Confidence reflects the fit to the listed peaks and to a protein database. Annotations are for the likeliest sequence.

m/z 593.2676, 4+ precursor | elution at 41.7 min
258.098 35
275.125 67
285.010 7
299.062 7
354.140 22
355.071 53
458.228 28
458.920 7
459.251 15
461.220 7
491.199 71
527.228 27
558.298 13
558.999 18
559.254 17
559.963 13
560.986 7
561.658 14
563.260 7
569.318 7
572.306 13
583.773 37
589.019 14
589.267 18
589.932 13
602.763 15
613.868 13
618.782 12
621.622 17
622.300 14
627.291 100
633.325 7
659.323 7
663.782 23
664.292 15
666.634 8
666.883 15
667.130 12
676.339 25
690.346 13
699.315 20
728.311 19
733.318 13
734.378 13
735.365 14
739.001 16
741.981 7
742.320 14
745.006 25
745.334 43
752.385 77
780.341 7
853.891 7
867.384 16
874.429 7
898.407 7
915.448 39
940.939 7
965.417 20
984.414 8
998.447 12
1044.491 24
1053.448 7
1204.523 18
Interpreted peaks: 752.39 -> y6, 915.45 -> y7 +Y, 458.23 -> y7^2, 1044.49 -> y8 +E, 1204.52 -> y9 +C[Carbamidomethyl], 602.76 -> y9^2, 627.29 -> y14^3, 699.32 -> y16^3 +TD, 745.01 -> y17^3 +H, 559.00 -> y17^4, 275.13 -> b2 +HH, 491.20 -> b4 +TD, 1053.45 -> b8, 527.23 -> b8^2, 583.77 -> b9^2 +I, 663.78 -> b10^2 +C[Carbamidomethyl], 728.31 -> b11^2 +E, 741.98 -> b17^3, 735.37 -> y6-NH3, 354.14 -> int(HTD), 563.26 -> int(QRDY), 559.25 -> y17^4 iso1, 742.32 -> b17^3 iso1, 745.33 -> y17^3 iso1
Assignment: HHTDQRDYIC[Carbamidomethyl]EYC[Carbamidomethyl]ARAFK
Confidence: secure, 99%
Formula: C101H148N32O31S2; Error: -0.7 ppm; Backbone bonds with an ion: 9 of 17; Protein's organism: Homo sapiens; Observed mass: 2369.041 Da; Order taken from the database: T3-D4, Q5-Y8, C13-F17

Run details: The sample derives from Homo sapiens. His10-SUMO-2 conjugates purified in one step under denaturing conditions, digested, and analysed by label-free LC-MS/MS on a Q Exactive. Sample conditions: strain: U2OS; treatment: untreated; time: 0 h; extract: His10-SUMO-2 conjugate purification (denaturing). Digestion enzyme: trypsin. Fragmentation type: HCD.